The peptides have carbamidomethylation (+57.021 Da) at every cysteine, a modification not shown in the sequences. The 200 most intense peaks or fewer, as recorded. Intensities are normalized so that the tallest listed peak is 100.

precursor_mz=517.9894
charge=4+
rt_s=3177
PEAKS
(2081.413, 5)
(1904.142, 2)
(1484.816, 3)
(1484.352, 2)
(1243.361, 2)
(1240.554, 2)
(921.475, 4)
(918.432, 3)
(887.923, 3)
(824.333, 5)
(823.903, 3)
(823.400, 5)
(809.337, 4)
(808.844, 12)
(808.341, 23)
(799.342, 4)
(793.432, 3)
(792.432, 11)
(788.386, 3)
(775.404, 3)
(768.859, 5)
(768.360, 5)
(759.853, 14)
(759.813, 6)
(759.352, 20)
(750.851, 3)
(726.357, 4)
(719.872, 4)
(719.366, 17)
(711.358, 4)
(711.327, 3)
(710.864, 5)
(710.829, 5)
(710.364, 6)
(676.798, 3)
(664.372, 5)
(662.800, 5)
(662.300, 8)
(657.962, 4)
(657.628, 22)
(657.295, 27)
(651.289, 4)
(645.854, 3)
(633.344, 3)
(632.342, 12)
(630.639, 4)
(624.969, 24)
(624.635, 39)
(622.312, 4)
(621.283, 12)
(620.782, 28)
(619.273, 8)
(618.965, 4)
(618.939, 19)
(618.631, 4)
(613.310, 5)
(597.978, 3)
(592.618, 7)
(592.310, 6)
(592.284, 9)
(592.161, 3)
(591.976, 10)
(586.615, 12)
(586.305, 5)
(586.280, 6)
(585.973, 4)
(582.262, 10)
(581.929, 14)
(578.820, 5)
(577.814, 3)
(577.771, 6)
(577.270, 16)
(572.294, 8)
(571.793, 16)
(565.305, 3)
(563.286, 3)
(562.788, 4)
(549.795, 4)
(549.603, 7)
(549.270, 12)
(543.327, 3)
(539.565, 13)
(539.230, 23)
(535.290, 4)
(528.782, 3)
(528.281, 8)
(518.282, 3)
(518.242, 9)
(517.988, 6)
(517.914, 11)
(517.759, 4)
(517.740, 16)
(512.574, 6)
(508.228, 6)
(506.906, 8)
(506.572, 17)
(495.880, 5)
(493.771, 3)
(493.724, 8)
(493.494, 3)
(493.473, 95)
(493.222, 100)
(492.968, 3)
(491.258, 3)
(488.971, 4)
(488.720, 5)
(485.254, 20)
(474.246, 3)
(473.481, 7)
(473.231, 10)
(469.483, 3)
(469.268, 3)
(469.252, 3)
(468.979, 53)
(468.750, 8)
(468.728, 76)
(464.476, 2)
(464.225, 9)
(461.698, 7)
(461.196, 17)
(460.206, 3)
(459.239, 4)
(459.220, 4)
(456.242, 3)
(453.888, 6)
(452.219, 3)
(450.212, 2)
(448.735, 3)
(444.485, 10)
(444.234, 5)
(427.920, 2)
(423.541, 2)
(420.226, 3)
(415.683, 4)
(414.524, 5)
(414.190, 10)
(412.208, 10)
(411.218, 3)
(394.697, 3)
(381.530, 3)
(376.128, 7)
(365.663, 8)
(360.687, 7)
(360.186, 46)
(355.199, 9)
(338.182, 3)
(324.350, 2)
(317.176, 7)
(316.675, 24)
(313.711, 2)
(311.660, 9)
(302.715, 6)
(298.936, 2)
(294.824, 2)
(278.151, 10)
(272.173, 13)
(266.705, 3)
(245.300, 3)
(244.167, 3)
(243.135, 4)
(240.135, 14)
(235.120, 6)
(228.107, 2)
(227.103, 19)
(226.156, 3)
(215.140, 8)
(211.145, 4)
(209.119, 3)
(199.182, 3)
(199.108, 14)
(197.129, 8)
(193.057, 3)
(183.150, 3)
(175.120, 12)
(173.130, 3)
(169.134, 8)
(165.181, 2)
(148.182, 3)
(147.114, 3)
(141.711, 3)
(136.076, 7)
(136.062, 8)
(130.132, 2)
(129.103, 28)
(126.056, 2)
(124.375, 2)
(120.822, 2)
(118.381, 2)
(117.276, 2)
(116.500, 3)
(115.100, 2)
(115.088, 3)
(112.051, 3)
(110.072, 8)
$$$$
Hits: {"VPEKPPT[+79.9663]PKES[+79.9663]PHFYR": 0.99}
Modified residues: phosphorylation on T7 and phosphorylation on S11
Molecular formula: C89H135N23O30P2
Calculated mass: 2067.9220 Da
Mass error: +3.1 ppm
Matched intensity: 42%
From protein: Junctophilin-1 (JPH1, Q9HDC5)
Location: 442-457
Ion assignments: y15^4 at 493.222; y15^4 M+1 at 493.473; y5^2 at 360.186; y9^2 at 620.782; y15^3 at 657.295; y12^2 at 808.341; y12^3 at 539.230; y15^3 M+1 at 657.628; y12-H3PO4^2 at 759.352; y3 at 485.254; y5 at 719.366; y9-H3PO4^2 at 571.793; y12-H3PO4^2 M+1 at 759.853; y13^3 at 581.929; y12^3 M+1 at 539.565; y12^2 M+1 at 808.844; y9^2 M+1 at 621.283; y1 at 175.120; y9^3 at 414.190; y13^3 M+1 at 582.262; p^4 M+1 at 518.242; int(PEK) at 355.199; y4^2 at 311.660; y9-H3PO4^2 M+1 at 572.294; imm. H at 110.072; b2 at 197.129; y15^4 M+2 at 493.724; y10-H3PO4^2 at 662.300; a2 at 169.134; int(PPT[+79.9663]) at 376.128; y5^2 M+1 at 360.687; imm. Y at 136.076; y11^2 at 759.813; p^4 at 517.988; y9^3 M+1 at 414.524; y10-H3PO4^2 M+1 at 662.800; y13-H3PO4^2 at 823.400; y11-H3PO4^2 at 710.829; y7-H3PO4^2 at 459.220; y4 at 622.312; y15^3 M+2 at 657.962; y12-H2O^2 at 799.342; y2 at 338.182; y11-H3PO4^2 M+1 at 711.327; p-H3PO4^4 at 493.494; y6-H3PO4 at 788.386; y14-H3PO4^2 at 887.923; y6-H3PO4^2 at 394.697; y13-H3PO4^2 M+1 at 823.903; y9 at 1240.554

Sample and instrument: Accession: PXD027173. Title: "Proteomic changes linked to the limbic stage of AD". The specimen is from Homo sapiens. Sample details: material: brain tissue, perirhinal cortex; clinical group: Alzheimer's disease (Braak stage III-IV); extract: Fe(III)-IMAC phosphopeptide enrichment. For digestion, trypsin was used. Instrument: Q Exactive HF (fragmentation by HCD).